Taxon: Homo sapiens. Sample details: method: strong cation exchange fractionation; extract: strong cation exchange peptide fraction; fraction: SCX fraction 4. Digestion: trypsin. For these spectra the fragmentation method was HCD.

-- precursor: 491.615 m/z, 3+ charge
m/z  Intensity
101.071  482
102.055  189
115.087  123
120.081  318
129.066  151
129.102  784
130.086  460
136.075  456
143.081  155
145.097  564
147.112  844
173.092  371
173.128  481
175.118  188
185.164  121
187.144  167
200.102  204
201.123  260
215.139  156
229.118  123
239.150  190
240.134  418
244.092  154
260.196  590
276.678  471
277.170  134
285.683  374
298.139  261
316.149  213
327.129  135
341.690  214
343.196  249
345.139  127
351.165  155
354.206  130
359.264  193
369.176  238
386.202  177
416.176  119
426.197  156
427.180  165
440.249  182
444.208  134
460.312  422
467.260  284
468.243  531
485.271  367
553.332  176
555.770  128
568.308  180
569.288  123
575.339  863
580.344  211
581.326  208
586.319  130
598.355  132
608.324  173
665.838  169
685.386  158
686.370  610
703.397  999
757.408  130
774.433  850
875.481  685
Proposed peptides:
  QKEVITAQDTVIK - very high, 99%
Modifications: none
Calculated mass: 1471.8246 Da
Explained intensity: 79%
Bonds covered: 10 of 12
Protein: Structural maintenance of chromosomes protein 2 (SMC2, O95347)
Residues: 878-890
Precursor neutral mass: 1471.823 Da
Fragment assignments: 101.07 is a1, 102.06 is Imm-E, 120.08 is b2-H2O++, 129.10 is y1-H2O, 130.09 is y1-NH3, 145.10 is internal TA-CO, 147.11 is y1, 173.09 is internal TA, 173.13 is internal TV-CO, 187.14 is internal IT-CO, 200.10 is internal AQ, 201.12 is internal TV, 215.14 is internal IT, 229.12 is internal EV, 239.15 is b2-H2O, 240.13 is b2-NH3, 244.09 is internal QD, 260.20 is y2, 298.14 is internal DTV-H2O, 316.15 is internal DTV, 327.13 is internal QDT-H2O, 341.69 is b6-NH3++, 343.20 is y6-H2O++, 345.14 is internal QDT, 359.26 is y3, 369.18 is b3-NH3, 386.20 is b3, 416.18 is internal TAQD, 444.21 is internal QDTV, 460.31 is y4, 467.26 is b4-H2O, 468.24 is b4-NH3, 485.27 is b4, 575.34 is y5, 580.34 is b5-H2O, 581.33 is b5-NH3, 598.36 is b5, 685.39 is y6-H2O, 686.37 is y6-NH3, 703.40 is y6, 757.41 is y7-NH3, 774.43 is y7, 875.48 is y8